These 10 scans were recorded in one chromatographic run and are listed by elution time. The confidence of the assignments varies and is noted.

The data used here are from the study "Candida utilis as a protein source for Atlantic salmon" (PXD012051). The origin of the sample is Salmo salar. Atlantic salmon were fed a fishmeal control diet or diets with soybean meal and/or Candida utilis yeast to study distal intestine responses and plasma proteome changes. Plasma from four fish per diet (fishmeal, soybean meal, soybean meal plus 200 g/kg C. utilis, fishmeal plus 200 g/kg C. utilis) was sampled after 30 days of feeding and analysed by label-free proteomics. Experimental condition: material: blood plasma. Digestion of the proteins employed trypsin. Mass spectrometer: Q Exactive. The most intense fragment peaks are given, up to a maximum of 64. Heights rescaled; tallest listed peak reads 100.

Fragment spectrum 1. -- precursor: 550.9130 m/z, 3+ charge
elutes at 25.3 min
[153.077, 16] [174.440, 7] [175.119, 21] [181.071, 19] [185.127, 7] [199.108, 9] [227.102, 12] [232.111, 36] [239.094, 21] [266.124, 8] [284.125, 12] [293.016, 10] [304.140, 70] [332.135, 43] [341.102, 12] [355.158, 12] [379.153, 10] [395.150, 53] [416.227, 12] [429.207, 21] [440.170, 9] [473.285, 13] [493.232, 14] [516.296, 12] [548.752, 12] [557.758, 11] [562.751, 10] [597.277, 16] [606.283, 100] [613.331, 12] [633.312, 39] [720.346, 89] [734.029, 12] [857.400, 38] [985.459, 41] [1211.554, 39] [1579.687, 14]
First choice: (carb)-HC(cam)VPEGAHSC(cam)GQIR (0.90)
Fragment matches: a1 at 153.08; y1 at 175.12; b1 at 181.07; internal PE-CO at 199.11; internal PE at 227.10; internal GAH at 266.12; internal PEG at 284.13; b2 at 341.10; internal PEGA at 355.16; y7^2 at 429.21; b3 at 440.17; y4 at 473.29; y9^2 at 493.23; y10-H2O^2 at 548.75; y10^2 at 557.76; y11-H2O^2 at 597.28; y11^2 at 606.28; y5 at 633.31; y6 at 720.35; y7 at 857.40; y9 at 985.46; y11 at 1211.55

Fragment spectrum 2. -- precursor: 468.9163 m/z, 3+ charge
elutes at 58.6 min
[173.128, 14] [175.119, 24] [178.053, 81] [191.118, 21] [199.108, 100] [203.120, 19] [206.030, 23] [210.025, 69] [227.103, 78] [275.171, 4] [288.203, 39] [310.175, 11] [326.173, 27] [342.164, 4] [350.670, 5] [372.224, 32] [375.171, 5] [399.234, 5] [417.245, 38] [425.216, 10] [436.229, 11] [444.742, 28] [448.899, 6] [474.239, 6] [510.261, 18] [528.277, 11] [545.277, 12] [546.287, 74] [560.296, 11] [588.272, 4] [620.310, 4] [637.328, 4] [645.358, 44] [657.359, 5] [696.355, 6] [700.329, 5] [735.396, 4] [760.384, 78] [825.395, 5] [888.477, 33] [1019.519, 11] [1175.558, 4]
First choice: NGLM(ox)IAEIEELR selected as M+1 (0.45); NGLM(ox)LAEIEELR selected as M+1 (0.45)
Fragment matches, taking the likeliest candidate: y1 at 175.12; y2 at 288.20; y3-H2O at 399.23; y3 at 417.25; y4-H2O at 528.28; b5 at 545.28; y4 at 546.29; y9^2 at 560.30

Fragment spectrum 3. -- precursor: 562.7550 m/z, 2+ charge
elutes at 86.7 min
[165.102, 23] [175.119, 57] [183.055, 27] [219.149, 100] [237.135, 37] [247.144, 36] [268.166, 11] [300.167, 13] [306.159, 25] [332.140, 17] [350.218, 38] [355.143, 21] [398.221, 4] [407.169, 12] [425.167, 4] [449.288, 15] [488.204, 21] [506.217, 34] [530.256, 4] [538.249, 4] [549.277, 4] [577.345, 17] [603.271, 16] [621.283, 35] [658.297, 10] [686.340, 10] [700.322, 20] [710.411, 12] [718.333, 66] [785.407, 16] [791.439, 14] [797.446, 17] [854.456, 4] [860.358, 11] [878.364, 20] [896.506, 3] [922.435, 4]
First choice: VFC(cam)PPW(diox)MR (0.85); none of these (0.15)
Fragment matches: y1 at 175.12; a2 at 219.15; b2 at 247.14; y2 at 306.16; internal C(cam)PP at 355.14; y3-H2O at 506.22; y4-H2O at 603.27; y4 at 621.28; y5 at 718.33; y6 at 878.36

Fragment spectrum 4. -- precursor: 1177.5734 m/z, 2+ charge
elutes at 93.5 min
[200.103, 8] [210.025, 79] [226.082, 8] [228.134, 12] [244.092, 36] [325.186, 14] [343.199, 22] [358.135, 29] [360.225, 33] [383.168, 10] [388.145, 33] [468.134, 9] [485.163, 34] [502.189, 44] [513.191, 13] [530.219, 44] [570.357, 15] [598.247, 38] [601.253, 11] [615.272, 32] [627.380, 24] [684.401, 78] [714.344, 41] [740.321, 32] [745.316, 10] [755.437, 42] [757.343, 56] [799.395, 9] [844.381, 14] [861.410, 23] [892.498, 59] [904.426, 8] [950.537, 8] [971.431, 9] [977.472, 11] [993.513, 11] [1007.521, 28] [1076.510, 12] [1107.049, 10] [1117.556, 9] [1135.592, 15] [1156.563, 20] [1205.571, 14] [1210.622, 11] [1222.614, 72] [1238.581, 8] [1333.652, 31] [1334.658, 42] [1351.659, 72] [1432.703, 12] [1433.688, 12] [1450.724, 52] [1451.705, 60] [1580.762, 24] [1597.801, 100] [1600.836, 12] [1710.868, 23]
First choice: (carb)-VGSNENIFVESQDHAGGPLNVK (0.55); none of these (0.45)
Fragment matches: b2 at 200.10; internal NE-H2O at 226.08; internal NI at 228.13; internal NE at 244.09; internal PLN at 325.19; y3-NH3 at 343.20; internal NEN at 358.14; y3 at 360.23; b4-H2O at 383.17; internal GSNE at 388.15; b5-NH3 at 513.19; b5 at 530.22; y5 at 570.36; y6 at 627.38; y7 at 684.40; b7-NH3 at 740.32; y8 at 755.44; b7 at 757.34; y15^2 at 799.40; y9 at 892.50; b8 at 904.43; y18^2 at 977.47; y10 at 1007.52; y11-H2O at 1117.56; y11 at 1135.59; y12-NH3 at 1205.57; y12 at 1222.61; y13-H2O at 1333.65; y13-H2O M+1 at 1334.66; y13 at 1351.66; y14-H2O at 1432.70; y14-NH3 at 1433.69; y14 at 1450.72; y15-NH3 at 1580.76; y15 at 1597.80; y16 at 1710.87

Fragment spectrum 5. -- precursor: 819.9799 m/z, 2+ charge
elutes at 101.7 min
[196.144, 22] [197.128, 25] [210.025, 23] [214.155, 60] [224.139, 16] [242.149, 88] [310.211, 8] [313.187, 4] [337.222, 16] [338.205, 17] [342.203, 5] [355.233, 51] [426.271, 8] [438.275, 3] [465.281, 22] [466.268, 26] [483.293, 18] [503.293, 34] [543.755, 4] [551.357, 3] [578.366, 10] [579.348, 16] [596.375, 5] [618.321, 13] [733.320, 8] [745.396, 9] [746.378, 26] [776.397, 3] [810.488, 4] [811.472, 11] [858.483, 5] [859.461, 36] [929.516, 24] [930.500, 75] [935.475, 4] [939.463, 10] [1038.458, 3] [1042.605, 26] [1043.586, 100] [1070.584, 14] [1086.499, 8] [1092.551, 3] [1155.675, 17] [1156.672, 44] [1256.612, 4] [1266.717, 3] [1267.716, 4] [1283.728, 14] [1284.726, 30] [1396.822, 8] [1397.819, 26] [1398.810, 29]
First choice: QILQIIALQN(deam)QVTR (0.98)
Fragment matches: a2 at 214.16; b2-H2O at 224.14; b2 at 242.15; internal ALQ at 313.19; b3-H2O at 337.22; b3-NH3 at 338.21; b3 at 355.23; internal QIIA at 426.27; b4-H2O at 465.28; b4-NH3 at 466.27; b4 at 483.29; y4 at 503.29; b5-H2O at 578.37; b5-NH3 at 579.35; b5 at 596.38; y5 at 618.32; y6 at 746.38; precursor-NH3^2 at 811.47; y7 at 859.46; y8 at 930.50; y9 at 1043.59; y10 at 1156.67; y11-H2O at 1266.72; y11-NH3 at 1267.72; y11 at 1284.73; y12 at 1397.82

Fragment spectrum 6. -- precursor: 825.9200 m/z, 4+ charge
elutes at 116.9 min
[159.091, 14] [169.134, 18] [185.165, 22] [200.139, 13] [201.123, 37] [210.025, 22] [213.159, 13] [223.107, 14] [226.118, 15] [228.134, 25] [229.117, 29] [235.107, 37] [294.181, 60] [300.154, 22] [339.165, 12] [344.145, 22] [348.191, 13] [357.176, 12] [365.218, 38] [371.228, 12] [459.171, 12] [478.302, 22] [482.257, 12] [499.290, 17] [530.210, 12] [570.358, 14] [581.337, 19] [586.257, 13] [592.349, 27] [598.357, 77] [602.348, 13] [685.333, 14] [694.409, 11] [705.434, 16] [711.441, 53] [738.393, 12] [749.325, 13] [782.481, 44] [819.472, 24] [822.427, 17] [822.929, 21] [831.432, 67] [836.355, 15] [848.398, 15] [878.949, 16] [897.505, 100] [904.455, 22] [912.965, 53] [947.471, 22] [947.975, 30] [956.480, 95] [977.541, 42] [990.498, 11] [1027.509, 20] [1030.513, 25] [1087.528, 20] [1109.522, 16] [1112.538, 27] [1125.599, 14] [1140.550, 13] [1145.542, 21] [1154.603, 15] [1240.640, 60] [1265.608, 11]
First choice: KLEQVLADLDDFSYGERENVGTNLNLAFK selected as M+2 (0.99)
Fragment matches: internal VL-CO at 185.17; internal QV-CO at 200.14; internal DL-CO at 201.12; internal VL at 213.16; internal QV at 228.13; internal DL at 229.12; internal FS at 235.11; y2 at 294.18; internal LAD at 300.15; internal EQV-H2O at 339.17; internal DLD at 344.15; y3-NH3 at 348.19; internal EQV at 357.18; y3 at 365.22; b3 at 371.23; internal DLDD at 459.17; y4 at 478.30; b4-NH3 at 482.26; b4 at 499.29; a5 at 570.36; y5 at 592.35; b5 at 598.36; b6-NH3 at 694.41; y6 at 705.43; b6 at 711.44; b7 at 782.48; y7 at 819.47; y15-H2O^2 at 822.43; y15-H2O^2 M+1 at 822.93; y15^2 at 831.43; b8 at 897.51; y16-NH3^2 at 904.46; y16^2 at 912.97; y17-H2O^2 at 947.47; y17-NH3^2 at 947.98; y17^2 at 956.48; y9 at 977.54; y19^2 at 1087.53; b11 at 1240.64

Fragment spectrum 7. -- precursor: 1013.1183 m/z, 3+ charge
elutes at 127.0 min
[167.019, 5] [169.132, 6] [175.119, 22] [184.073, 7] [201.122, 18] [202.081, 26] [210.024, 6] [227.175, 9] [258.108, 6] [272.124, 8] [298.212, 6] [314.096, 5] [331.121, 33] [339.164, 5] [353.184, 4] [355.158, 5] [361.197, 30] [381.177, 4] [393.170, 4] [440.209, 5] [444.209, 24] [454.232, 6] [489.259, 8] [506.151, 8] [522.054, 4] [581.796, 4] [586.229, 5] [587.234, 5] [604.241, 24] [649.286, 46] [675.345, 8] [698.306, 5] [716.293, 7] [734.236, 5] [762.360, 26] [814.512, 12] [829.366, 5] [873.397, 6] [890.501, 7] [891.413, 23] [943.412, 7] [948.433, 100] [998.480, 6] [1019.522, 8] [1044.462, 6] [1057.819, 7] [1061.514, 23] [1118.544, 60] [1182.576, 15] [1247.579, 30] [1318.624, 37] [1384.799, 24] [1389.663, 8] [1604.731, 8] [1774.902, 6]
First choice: SNELC(cam)PLSC(cam)EELNTAAEGLGELC(cam)QWR selected as M+1 (0.80); SNELC(cam)PLSC(cam)EELN(deam)TAAEGLGELC(cam)QWR (0.15)
Fragment matches, taking the likeliest candidate: y1 at 175.12; b2-H2O at 184.07; internal LS at 201.12; b2 at 202.08; internal AEG at 258.11; internal AAE at 272.12; b3-NH3 at 314.10; b3 at 331.12; y2 at 361.20; b4 at 444.21; y3 at 489.26; internal SC(cam)EE at 506.15; b5-H2O at 586.23; b5-H2O M+1 at 587.23; b5 at 604.24; y4 at 649.29; internal PLSC(cam)EE at 716.29; y5 at 762.36; y6-H2O at 873.40; y6 at 891.41; y7 at 948.43; y8 at 1061.51; y9 at 1118.54; y10 at 1247.58; y11 at 1318.62; y12 at 1389.66; y14 at 1604.73

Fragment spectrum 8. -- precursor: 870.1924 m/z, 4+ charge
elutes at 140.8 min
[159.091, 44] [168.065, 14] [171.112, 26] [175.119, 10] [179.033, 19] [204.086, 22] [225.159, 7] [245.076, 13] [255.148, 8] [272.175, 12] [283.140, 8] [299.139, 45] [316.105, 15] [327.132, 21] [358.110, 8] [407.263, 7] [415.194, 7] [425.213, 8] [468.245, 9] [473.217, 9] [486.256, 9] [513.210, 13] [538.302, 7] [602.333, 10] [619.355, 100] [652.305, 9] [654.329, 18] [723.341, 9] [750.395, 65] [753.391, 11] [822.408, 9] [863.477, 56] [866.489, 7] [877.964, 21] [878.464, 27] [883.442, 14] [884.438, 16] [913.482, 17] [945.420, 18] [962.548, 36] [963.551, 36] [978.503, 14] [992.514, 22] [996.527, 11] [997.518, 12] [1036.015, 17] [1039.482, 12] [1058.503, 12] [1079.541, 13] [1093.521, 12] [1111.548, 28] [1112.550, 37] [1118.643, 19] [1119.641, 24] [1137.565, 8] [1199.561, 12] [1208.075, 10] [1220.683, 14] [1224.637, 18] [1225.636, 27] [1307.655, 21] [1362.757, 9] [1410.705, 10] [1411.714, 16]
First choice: IVASFTNHPM(ox)SNSSVEFEVKEYVLPMFEVK selected as M+3 (0.30); none of these (0.70)
Fragment matches: b6 at 619.36; y6 at 750.40; y7 at 863.48; y8 at 962.55; y8 M+1 at 963.55; y19^2 at 1137.57; b25^2 at 1411.71

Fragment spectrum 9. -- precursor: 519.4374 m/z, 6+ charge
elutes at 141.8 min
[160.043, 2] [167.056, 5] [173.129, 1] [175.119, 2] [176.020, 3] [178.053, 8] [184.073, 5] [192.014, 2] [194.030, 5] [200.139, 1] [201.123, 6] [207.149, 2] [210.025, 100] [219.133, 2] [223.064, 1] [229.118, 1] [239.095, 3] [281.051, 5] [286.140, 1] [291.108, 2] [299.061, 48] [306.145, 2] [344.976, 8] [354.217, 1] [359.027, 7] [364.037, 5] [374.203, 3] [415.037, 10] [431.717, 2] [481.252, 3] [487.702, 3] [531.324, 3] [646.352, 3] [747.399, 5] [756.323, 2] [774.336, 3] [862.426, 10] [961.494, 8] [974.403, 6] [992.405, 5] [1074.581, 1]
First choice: NSERDATMSILDIGLLTGFIVDTDDLKR selected as M+3 (0.90)
Fragment matches: y1 at 175.12; b2-H2O at 184.07; y3-NH3^2 at 200.14; internal DIG at 286.14; internal TGF at 306.15; y6^2 at 374.20; y7^2 at 431.72; y8^2 at 481.25; b9-H2O^2 at 487.70; y4 at 531.32; y5 at 646.35; y6 at 747.40; b7-H2O at 756.32; b7 at 774.34; y7 at 862.43; y8 at 961.49; b9-H2O at 974.40; b9 at 992.41; y9 at 1074.58

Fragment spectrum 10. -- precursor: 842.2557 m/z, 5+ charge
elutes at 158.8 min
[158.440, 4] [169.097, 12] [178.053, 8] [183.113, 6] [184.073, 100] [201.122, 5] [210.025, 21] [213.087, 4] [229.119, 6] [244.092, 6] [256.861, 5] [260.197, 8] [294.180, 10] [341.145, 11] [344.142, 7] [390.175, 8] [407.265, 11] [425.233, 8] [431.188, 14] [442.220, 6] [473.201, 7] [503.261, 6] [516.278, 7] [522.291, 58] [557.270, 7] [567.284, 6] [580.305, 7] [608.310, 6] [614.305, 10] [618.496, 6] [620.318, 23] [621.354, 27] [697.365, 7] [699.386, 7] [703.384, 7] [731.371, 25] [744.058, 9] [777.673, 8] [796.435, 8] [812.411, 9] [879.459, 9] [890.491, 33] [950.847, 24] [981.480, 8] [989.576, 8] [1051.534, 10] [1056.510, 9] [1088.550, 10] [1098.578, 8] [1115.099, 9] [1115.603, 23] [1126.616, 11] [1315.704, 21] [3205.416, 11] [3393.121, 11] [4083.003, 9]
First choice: FQNIDLPDQVSVPPVIDVPAFDLPFTTLHVPAFSIDLK selected as M+2 (0.60); none of these (0.40)
Fragment matches: y2 at 260.20; b3 at 390.18; b4 at 503.26; b6 at 731.37; y8 at 890.49; y9 at 989.58; y20^2 at 1115.10; y20^2 M+1 at 1115.60; y10 at 1126.62